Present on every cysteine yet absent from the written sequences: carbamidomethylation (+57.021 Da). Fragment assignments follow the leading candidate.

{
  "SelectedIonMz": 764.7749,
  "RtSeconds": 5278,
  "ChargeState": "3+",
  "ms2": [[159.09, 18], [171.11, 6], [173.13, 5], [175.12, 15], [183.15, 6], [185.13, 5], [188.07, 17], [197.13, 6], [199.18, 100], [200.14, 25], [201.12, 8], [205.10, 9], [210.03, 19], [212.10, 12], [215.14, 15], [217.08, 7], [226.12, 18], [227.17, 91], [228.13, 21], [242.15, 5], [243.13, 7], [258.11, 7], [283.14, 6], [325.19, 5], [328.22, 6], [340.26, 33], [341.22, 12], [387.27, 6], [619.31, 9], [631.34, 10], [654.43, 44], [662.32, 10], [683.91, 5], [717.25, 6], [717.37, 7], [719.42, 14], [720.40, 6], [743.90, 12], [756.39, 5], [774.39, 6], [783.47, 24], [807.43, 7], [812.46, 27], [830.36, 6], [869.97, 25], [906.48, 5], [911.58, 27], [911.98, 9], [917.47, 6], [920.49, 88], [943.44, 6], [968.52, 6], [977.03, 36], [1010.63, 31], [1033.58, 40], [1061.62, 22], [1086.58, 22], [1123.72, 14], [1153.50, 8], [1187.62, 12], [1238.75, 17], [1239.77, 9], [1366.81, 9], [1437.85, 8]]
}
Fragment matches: 175.12 (y1), 387.27 (y3), 654.43 (y6), 783.47 (y7), 911.58 (y8), 1010.63 (y9), 1123.72 (y10), 1238.75 (y11), 1366.81 (y12), 683.91 (y12 2+), 1437.85 (y13), 719.42 (y13 2+), 812.46 (y15 2+), 869.97 (y16 2+), 920.49 (y17 2+), 977.03 (y18 2+), 1033.58 (y19 2+), 227.17 (b2), 340.26 (b3), 911.98 (y17-NH3 2+), 968.52 (y18-NH3 2+), 199.18 (a2), 171.11 (internal-AV), 197.13 (internal-IT-H2O), 215.14 (internal-IT), 217.08 (internal-TD), 258.11 (internal-GEA), 328.22 (internal-LIT)
Shortlist:
* LILITDGEAQDIVKEPAVVLR - almost certain
PTMs: none
Formula: C103H178N26O32
Calculated mass: 2291.3100 Da
Mass error: -3.1 ppm
Bond coverage: 15 of 20
Protein's organism: Homo sapiens
Neutral mass: 2291.303 Da
Residues whose order the peaks leave open: G7-E8, P16-V18, V19-L20

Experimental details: The sample comes from Homo sapiens. Fragmented by HCD.